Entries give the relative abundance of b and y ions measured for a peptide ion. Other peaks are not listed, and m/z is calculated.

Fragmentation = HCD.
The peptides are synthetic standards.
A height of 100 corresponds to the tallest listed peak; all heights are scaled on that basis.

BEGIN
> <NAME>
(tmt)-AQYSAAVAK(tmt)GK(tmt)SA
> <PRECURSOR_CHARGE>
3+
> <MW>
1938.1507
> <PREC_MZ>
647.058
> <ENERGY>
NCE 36
m/z & Rel. Int. & Annotation \\
301.207 & 100 & b1 \\
429.266 & 68 & b2 \\
474.816 & 29 & y5(2+) \\
534.345 & 12 & y3 \\
559.869 & 24 & y7(2+) \\
591.366 & 78 & y4 \\
595.387 & 17 & y8(2+) \\
674.903 & 39 & b9(2+) \\
703.414 & 5 & b10(2+) \\
750.398 & 22 & b5 \\
755.953 & 27 & y11(2+) \\
819.983 & 27 & y12(2+) \\
821.435 & 24 & b6 \\
948.624 & 20 & y5 \\
991.541 & 12 & b8 \\
1118.730 & 10 & y7 \\
1189.767 & 5 & y8 \\
END

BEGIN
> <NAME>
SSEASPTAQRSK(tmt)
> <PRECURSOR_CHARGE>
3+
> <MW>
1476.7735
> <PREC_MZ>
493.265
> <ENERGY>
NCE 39
m/z & Rel. Int. & Annotation \\
175.071 & 14 & b2 \\
304.114 & 7 & b3 \\
375.151 & 5 & b4 \\
376.276 & 8 & y1 \\
409.756 & 9 & y5(2+) \\
460.280 & 14 & y6(2+) \\
463.308 & 8 & y2 \\
508.806 & 100 & y7(2+) \\
552.322 & 81 & y8(2+) \\
587.841 & 98 & y9(2+) \\
652.362 & 44 & y10(2+) \\
695.878 & 4 & y11(2+) \\
END

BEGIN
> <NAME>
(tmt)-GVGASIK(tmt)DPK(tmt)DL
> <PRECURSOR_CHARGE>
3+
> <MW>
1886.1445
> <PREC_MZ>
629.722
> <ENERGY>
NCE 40
m/z & Rel. Int. & Annotation \\
287.192 & 18 & b1 \\
386.260 & 22 & b2 \\
443.282 & 7 & b3 \\
514.319 & 12 & b4 \\
536.350 & 8 & b7(2+) \\
587.366 & 4 & y6(2+) \\
593.863 & 96 & b8(2+) \\
601.351 & 17 & b5 \\
604.387 & 6 & y3 \\
687.424 & 5 & y8(2+) \\
701.440 & 100 & y4 \\
714.435 & 8 & b6 \\
751.453 & 7 & y10(2+) \\
800.987 & 13 & y11(2+) \\
816.466 & 7 & y5 \\
1186.720 & 5 & b8 \\
END

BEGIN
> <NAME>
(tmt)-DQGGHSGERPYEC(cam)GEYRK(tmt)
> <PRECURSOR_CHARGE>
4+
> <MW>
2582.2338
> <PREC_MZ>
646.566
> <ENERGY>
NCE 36
m/z & Rel. Int. & Annotation \\
345.197 & 23 & b1 \\
348.224 & 100 & y3(2+) \\
362.682 & 17 & b5(2+) \\
376.276 & 26 & y1 \\
406.198 & 8 & b6(2+) \\
473.256 & 4 & b2 \\
521.271 & 23 & y6(2+) \\
529.603 & 11 & y10(3+) \\
530.277 & 11 & b3 \\
577.281 & 28 & b9(2+) \\
587.299 & 25 & b4 \\
667.324 & 6 & y8(2+) \\
707.339 & 6 & b11(2+) \\
715.850 & 43 & y9(2+) \\
724.358 & 6 & b5 \\
747.022 & 26 & y17(3+) \\
771.860 & 17 & b12(2+) \\
811.390 & 15 & b6 \\
868.411 & 6 & b7 \\
880.386 & 8 & b14(2+) \\
930.449 & 6 & y13(2+) \\
944.908 & 45 & b15(2+) \\
997.454 & 6 & b8 \\
END

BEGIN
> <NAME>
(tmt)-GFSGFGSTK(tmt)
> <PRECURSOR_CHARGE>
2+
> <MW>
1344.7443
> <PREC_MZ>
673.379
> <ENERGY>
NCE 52
m/z & Rel. Int. & Annotation \\
287.192 & 100 & b1 \\
376.276 & 29 & y1 \\
434.260 & 36 & b2 \\
477.323 & 11 & y2 \\
521.292 & 25 & b3 \\
564.355 & 4 & y3 \\
578.314 & 27 & b4 \\
621.377 & 7 & y4 \\
725.382 & 6 & b5 \\
768.445 & 2 & y5 \\
782.403 & 6 & b6 \\
825.467 & 2 & y6 \\
END

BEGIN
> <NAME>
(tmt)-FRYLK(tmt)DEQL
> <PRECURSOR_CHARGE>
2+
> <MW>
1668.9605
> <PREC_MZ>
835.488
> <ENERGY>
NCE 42
m/z & Rel. Int. & Annotation \\
377.239 & 18 & b1 \\
533.340 & 26 & b2 \\
583.876 & 12 & b5(2+) \\
641.390 & 100 & b6(2+) \\
647.372 & 3 & y8(2+) \\
696.403 & 5 & b3 \\
705.911 & 22 & b7(2+) \\
769.940 & 7 & b8(2+) \\
809.487 & 12 & b4 \\
861.488 & 13 & y5 \\
974.572 & 8 & y6 \\
1137.635 & 10 & y7 \\
END

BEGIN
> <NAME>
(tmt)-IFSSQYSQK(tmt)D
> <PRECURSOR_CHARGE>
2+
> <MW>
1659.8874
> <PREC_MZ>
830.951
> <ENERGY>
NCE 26
m/z & Rel. Int. & Annotation \\
343.254 & 53 & b1 \\
490.323 & 24 & b2 \\
491.303 & 12 & y2 \\
577.355 & 10 & b3 \\
619.361 & 6 & y3 \\
659.827 & 3 & y9(2+) \\
664.387 & 7 & b4 \\
706.393 & 17 & y4 \\
764.432 & 100 & b9(2+) \\
792.445 & 16 & b5 \\
869.457 & 15 & y5 \\
955.509 & 9 & b6 \\
997.515 & 6 & y6 \\
1042.541 & 3 & b7 \\
1084.547 & 8 & y7 \\
1170.599 & 4 & b8 \\
1171.579 & 14 & y8 \\
1318.648 & 22 & y9 \\
END

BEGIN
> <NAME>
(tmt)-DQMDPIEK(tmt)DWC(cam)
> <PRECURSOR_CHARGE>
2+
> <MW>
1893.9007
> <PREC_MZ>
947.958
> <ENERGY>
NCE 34
m/z & Rel. Int. & Annotation \\
179.048 & 7 & y1 \\
345.197 & 45 & b1 \\
473.256 & 22 & b2 \\
604.296 & 14 & b3 \\
708.384 & 9 & b8(2+) \\
719.323 & 100 & b4 \\
765.897 & 48 & b9(2+) \\
816.376 & 4 & b5 \\
837.413 & 12 & y4 \\
858.937 & 7 & b10(2+) \\
929.460 & 7 & b6 \\
966.455 & 8 & y5 \\
1058.503 & 7 & b7 \\
1079.539 & 2 & y6 \\
1176.592 & 41 & y7 \\
1291.619 & 4 & y8 \\
1422.660 & 2 & y9 \\
1530.787 & 1 & b9 \\
1550.718 & 2 & y10 \\
END